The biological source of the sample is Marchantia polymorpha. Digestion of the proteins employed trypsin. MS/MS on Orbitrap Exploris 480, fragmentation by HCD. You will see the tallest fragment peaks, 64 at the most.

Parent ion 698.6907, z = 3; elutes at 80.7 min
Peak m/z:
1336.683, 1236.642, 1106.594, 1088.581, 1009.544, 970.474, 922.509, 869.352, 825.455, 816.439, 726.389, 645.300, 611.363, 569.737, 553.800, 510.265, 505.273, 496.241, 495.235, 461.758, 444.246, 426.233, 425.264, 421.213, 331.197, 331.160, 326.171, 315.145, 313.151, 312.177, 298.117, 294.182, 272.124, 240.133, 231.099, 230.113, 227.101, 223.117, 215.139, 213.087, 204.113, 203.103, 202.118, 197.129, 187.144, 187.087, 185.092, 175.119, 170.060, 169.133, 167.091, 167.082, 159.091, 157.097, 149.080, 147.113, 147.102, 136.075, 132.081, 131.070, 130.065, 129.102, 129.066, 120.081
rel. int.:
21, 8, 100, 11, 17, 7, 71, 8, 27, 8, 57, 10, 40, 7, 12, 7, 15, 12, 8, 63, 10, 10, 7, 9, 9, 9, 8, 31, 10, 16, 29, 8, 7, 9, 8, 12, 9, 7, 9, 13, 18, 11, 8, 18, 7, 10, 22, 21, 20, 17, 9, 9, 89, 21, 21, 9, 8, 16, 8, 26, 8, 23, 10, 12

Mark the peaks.
y10 at 1106.59, W immonium at 159.09, y8 at 922.51, y8++ at 461.76, y6 at 726.39, y5 at 611.36, b2 at 315.15, b2-NH3 at 298.12, y7 at 825.46, internal PS at 185.09, y12 at 1336.68, y1 at 175.12, internal PS-CO at 157.10, internal PV at 197.13, y9 at 1009.54, internal PV-CO at 169.13, y2 at 312.18, y9++ at 505.27, internal TE-H2O at 213.09, internal PSPVD at 496.24, y10++ at 553.80, internal QT at 230.11, internal TT at 203.10, y10-H2O at 1088.58, internal QTT-H2O at 313.15, internal TTQL at 444.25, b5 at 645.30, internal LT at 215.14, internal PS-H2O at 167.08, internal QTT at 331.16, internal EP at 227.10, internal TE at 231.10, internal QT-CO at 202.12, y3 at 425.26, internal LT-CO at 187.14

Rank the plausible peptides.
1. WQTTQLTEPSPVDSVIHR: 99%

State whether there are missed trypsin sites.
No.

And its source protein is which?
CG-1 domain-containing protein (AXG93_3016s1380, A0A176WCI9), residues 477 to 494.

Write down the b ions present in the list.
b2 and b5.

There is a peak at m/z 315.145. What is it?
m/z 315.145 corresponds to b2, i.e. the first 2 residues (WQ), charge 1+.